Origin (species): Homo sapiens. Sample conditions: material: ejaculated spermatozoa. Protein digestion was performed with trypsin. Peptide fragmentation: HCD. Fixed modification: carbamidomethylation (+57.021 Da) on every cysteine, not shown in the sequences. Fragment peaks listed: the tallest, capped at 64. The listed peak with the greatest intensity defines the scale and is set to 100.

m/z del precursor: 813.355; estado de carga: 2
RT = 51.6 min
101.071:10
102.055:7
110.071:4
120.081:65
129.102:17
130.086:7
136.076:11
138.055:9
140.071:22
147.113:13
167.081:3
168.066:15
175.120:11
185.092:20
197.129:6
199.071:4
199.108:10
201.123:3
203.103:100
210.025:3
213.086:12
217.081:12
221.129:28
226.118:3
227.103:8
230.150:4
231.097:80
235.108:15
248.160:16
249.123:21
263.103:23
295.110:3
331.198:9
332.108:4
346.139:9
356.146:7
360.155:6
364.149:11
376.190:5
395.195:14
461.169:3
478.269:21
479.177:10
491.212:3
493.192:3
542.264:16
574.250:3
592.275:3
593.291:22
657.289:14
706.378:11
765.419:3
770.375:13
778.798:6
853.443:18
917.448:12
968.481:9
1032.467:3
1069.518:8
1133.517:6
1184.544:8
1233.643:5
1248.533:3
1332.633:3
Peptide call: TEFDTDFLDFM[Oxidation]TK
Match confidence: 0.99
Other possibilities: n/a
Molecular formula: C73H104N14O26S; Theoretical neutral mass: 1624.6967 Da; Backbone bonds with an ion: 11 of 12; Residues the ladder does not order: T1-E2
Peak labels:
mz,ion
147.113,y1
248.160,y2
395.195,y3
542.264,y4
657.289,y5
770.375,y6
917.448,y7
1032.467,y8
1133.517,y9
1248.533,y10
231.097,b2
493.192,b4
129.102,y1-H2O
130.086,y1-NH3
230.150,y2-H2O
331.198,y3-CH4SO
478.269,y4-CH4SO
593.291,y5-CH4SO
706.378,y6-CH4SO
853.443,y7-CH4SO
1069.518,y9-CH4SO
1184.544,y10-CH4SO
213.086,b2-H2O
360.155,b3-H2O
203.103,a2
199.071,int(DT-H2O)
217.081,int(DT)
235.108,int(FD-CO)
263.103,int(FD)
295.110,int(FM[Oxidation])
332.108,int(DTD)
346.139,int(FDT-H2O)
364.149,int(FDT)
479.177,int(FDTD)
491.212,int(DFLD)
102.055,imm E
120.081,imm F